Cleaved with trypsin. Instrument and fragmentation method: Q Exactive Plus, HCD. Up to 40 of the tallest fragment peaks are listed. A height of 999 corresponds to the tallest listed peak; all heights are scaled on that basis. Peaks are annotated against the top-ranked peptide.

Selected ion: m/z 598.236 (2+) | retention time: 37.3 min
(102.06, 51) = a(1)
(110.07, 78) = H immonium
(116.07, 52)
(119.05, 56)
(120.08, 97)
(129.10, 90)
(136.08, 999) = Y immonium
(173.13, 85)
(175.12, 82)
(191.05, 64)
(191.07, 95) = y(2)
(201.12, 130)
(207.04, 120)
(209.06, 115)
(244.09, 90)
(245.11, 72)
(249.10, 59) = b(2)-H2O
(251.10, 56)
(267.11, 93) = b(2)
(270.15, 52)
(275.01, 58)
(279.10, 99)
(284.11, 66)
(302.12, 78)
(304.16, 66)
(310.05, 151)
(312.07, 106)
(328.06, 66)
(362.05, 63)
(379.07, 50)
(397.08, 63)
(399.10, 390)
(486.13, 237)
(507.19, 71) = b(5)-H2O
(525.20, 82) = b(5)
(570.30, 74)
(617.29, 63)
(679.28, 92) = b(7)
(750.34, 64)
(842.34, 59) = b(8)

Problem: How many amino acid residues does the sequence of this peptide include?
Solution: It contains 11 residues.

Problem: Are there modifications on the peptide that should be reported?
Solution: Modifications to report: none.

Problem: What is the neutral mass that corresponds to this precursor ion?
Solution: The value is 1194.457 Da, the product of (m/z − 1.00728) and 2.

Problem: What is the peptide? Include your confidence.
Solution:
* EHGNSPGYYDG	99%